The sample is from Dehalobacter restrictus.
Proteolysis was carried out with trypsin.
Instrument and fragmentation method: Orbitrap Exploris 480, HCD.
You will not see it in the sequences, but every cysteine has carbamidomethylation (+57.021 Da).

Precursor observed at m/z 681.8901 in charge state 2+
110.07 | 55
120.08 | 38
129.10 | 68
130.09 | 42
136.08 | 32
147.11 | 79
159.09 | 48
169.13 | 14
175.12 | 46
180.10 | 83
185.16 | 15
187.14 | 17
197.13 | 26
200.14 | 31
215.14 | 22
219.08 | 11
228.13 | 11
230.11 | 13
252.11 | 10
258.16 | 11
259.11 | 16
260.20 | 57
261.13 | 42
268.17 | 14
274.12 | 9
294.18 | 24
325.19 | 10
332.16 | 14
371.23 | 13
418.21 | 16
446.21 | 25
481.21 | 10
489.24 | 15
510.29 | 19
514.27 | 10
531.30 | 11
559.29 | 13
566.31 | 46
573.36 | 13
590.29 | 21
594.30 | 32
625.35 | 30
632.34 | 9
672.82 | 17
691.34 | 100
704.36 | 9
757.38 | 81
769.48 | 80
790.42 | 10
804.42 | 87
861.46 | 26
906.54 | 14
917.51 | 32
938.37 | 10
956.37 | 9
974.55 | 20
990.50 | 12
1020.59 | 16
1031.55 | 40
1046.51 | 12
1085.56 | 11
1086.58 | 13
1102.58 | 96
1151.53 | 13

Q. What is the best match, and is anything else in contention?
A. ITQNHPVALELK (99%)

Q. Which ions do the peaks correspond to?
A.
| m/z | ion |
|---|---|
| 110.07 | imm H |
| 129.10 | y1-H2O+ |
| 130.09 | y1-NH3+ |
| 147.11 | y1+ |
| 187.14 | a2+ |
| 197.13 | b2-H2O+ |
| 215.14 | b2+ |
| 260.20 | y2+ |
| 268.17 | internal PVA |
| 325.19 | b3-H2O+ |
| 371.23 | y3-H2O+ |
| 481.21 | internal TQNH |
| 510.29 | internal PVALE |
| 566.31 | y10-NH3++ |
| 573.36 | y5+ |
| 594.30 | b5+ |
| 625.35 | y11++ |
| 769.48 | y7+ |
| 790.42 | b7+ |
| 861.46 | b8+ |
| 906.54 | y8+ |
| 974.55 | b9+ |
| 1020.59 | y9+ |
| 1085.56 | b10-H2O+ |

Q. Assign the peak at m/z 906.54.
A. Ion y8+ is the peak at m/z 906.54: the last 8 residues (HPVALELK), charge 1+.

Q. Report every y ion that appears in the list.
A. y1, y2, y5, y7, y8, y9 and y11.

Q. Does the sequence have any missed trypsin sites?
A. No missed cleavages.